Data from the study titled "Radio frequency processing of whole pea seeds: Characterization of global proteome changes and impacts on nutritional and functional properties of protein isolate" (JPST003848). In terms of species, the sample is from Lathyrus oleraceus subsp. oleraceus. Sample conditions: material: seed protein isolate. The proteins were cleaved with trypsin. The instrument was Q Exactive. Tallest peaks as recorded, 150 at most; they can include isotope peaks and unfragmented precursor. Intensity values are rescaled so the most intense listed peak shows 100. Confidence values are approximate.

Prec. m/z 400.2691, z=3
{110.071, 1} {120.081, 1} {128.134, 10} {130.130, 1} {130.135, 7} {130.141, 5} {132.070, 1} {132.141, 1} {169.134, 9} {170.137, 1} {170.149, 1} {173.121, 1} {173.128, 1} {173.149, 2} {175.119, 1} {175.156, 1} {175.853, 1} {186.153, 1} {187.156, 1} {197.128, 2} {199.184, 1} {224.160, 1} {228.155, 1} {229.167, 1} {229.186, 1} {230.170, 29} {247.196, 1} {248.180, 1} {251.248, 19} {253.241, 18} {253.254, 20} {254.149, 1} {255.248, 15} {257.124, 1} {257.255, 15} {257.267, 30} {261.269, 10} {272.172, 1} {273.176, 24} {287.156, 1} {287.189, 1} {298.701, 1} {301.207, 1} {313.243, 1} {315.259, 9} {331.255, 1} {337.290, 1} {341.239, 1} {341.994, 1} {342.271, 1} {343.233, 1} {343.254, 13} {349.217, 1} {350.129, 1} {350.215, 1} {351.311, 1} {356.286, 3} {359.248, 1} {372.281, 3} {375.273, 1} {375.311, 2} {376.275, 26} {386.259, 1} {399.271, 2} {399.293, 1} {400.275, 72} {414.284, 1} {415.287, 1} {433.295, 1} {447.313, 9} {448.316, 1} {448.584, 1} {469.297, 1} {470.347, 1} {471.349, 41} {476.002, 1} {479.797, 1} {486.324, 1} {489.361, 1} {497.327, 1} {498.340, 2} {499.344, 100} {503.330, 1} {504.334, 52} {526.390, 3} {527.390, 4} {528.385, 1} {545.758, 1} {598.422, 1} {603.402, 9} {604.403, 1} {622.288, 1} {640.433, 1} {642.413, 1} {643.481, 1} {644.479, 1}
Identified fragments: y1 (376.275), y2 (447.313), y2(2+) (224.160), y3 (504.334), y4 (603.402), b1 (343.254), b3 (499.344), y1-NH3 (359.248), y3-H2O (486.324), a1 (315.259), a2 (372.281), a3 (471.349), internal-VP-CO (169.134), internal-VP (197.128), internal-GVP (254.149), intact tag (230.170), tag reporter (128.134), tag reporter (130.130), tag reporter (130.135), tag reporter (130.141), internal-VP-CO iso1 (170.137), y2 iso1 (448.316), y4 iso1 (604.403)
Possible peptides:
* [+229.1629]-IGVPVGAK[+229.1629] | 99%
Elemental formula: C50[13C]8H101N11[15N]2O13; Explained intensity: 54%; Cleavages seen: 6 of 7; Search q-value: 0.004